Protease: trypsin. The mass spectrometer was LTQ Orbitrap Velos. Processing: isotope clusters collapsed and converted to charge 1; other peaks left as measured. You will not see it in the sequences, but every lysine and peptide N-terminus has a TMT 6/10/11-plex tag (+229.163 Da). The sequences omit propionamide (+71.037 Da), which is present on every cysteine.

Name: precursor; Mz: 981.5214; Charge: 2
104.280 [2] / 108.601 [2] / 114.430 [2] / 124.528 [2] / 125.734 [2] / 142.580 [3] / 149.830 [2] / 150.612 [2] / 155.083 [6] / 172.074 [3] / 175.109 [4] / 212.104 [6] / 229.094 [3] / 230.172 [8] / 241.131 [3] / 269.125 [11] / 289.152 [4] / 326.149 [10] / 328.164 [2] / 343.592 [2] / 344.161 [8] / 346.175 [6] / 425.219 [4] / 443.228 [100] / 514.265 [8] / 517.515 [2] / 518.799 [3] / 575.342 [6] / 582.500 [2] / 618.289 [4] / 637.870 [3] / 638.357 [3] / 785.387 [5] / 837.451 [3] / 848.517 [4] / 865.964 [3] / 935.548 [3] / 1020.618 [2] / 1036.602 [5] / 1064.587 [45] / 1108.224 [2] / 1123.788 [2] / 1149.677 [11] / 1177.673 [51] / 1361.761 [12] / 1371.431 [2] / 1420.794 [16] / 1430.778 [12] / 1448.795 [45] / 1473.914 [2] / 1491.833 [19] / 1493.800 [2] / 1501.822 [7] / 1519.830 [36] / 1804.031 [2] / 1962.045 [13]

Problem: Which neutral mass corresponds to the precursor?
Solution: From (m/z − 1.00728) × 2 we get 1961.028 Da.

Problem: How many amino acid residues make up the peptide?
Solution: The peptide is 16 residues long.

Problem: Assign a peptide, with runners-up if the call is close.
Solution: SCKSELPSSAPGGGGV
Chance of being right: 99%
Also possible: none in contention

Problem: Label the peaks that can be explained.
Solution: y6 at 443.228 | b6 at 1177.673 | b9 at 1448.795 | b5 at 1064.587 | b10 at 1519.830 | a10 at 1491.833 | a9 at 1420.794 | prec at 1962.045 | b9-H2O at 1430.778 | b8 at 1361.761 | a6 at 1149.677 | int. PGGG at 269.125 | int. PGGGG at 326.149 | cleaved tag at 230.172 | y7 at 514.265 | b10-H2O at 1501.822 | y5 at 346.175 | int. PGG at 212.104 | int. PG at 155.083 | y10 at 785.387 | b3 at 848.517 | y4 at 289.152 | y2 at 175.109 | int. GGGG at 229.094 | b12(2+) at 837.451 | b13(2+) at 865.964 | b4 at 935.548 | int. GGG at 172.074

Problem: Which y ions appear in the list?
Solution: y2, y4, y5, y6, y7 and y10.

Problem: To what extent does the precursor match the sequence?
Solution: -0.6 ppm, based on a calculated m/z of 981.5220.